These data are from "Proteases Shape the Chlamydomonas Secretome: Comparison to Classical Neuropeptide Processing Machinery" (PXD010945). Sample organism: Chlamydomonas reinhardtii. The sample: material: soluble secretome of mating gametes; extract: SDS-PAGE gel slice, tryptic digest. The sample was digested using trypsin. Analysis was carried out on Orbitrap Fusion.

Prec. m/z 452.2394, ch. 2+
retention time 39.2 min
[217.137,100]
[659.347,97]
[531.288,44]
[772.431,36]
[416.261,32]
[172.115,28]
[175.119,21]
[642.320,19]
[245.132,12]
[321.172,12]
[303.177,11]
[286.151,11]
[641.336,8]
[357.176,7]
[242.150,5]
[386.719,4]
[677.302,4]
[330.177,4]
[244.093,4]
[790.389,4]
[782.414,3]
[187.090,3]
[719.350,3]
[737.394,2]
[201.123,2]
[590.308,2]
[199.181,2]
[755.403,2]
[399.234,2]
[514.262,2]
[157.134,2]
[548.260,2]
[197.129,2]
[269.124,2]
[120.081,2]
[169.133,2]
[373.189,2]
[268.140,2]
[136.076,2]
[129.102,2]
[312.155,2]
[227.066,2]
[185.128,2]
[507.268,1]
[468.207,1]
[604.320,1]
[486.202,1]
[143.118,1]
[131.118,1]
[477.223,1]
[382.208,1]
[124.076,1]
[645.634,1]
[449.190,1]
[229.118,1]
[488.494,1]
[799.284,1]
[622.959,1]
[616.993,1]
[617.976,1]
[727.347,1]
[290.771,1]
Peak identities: 175.119 [y1]; 303.177 [y2]; 416.261 [y3]; 531.288 [y4]; 659.347 [y5]; 330.177 [y5++]; 772.431 [y6]; 386.719 [y6++]; 245.132 [b2]; 373.189 [b3]; 286.151 [y2-NH3]; 399.234 [y3-NH3]; 514.262 [y4-NH3]; 641.336 [y5-H2O]; 642.320 [y5-NH3]; 321.172 [y5-H2O++]; 755.403 [y6-NH3]; 217.137 [a2]; 201.123 [internal DI-CO]; 229.118 [internal DI]; 242.150 [internal LQ]; 244.093 [internal QD]; 357.176 [internal LQD]
Interpretation: MLQDIQR
Confidence: 0.99
Formula: C37H66N12O12S
Error: -0.2 ppm
Intensity explained: 83%
Cleavages seen: 6 of 6
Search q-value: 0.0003
Species: Chlamydomonas reinhardtii
Order taken from the database: none